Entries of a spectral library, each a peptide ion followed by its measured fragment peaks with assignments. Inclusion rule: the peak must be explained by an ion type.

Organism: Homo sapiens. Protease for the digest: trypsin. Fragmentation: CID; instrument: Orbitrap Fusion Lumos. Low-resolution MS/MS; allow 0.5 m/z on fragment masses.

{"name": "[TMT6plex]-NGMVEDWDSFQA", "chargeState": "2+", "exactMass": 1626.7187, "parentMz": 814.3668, "mz_values": [1410.70, 1061.60, 760.61, 1176.59, 1263.66, 631.42, 875.47, 1245.59, 805.53, 632.35, 997.49, 532.30, 567.32, 868.44, 753.30, 1392.73, 365.21, 1096.54, 761.52], "intensity_values": [1.00, 0.76, 0.58, 0.52, 0.51, 0.45, 0.35, 0.33, 0.32, 0.24, 0.18, 0.17, 0.13, 0.11, 0.10, 0.08, 0.08, 0.07, 0.05], "ann": ["b10", "b7", "b5", "b8", "b9", "b4", "b6", "b9-H2O", "prec-H2O++", "b4 isotope", "y8", "b3", "y5", "y7", "y6", "b10-H2O", "y3", "y9", "b5 isotope"]}
Assignment confidence: confident

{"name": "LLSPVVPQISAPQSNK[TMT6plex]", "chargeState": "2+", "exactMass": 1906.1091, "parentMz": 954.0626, "mz_values": [1298.79, 797.52, 609.42, 802.48, 841.14, 649.90, 960.51, 591.39, 1105.68, 929.68, 873.60, 699.41, 1034.66, 1397.78, 945.04, 1073.60, 581.52, 1087.64, 610.32, 1531.85], "intensity_values": [1.00, 0.24, 0.18, 0.17, 0.14, 0.13, 0.08, 0.07, 0.06, 0.06, 0.05, 0.04, 0.04, 0.03, 0.03, 0.03, 0.02, 0.02, 0.01, 0.01], "ann": ["y10", "y13++", "b6", "y5", "y14++", "y10++", "y7", "b6-H2O", "b11", "b9-H2O", "y6", "y11++", "b10", "y11", "prec-H2O++", "y8", "a6", "b11-H2O", "b6 isotope", "b15"]}
Assignment confidence: confident

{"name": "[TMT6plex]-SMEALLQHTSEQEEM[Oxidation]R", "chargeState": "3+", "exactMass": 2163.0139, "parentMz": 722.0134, "mz_values": [504.44, 761.53, 570.63, 1002.66, 924.47, 573.08, 1025.49, 874.60, 762.46, 582.02, 648.37, 577.38, 702.60, 708.43, 1162.48], "intensity_values": [1.00, 0.78, 0.75, 0.67, 0.56, 0.53, 0.52, 0.47, 0.45, 0.43, 0.40, 0.32, 0.26, 0.24, 0.23], "ann": ["y8-H2O++", "b5", "b8++", "b7", "y7", "y14+++ or y9-H2O++", "y8", "b6", "b5 isotope", "y9++", "b4", "b3", "y11++", "y5", "y9"]}
Assignment confidence: confident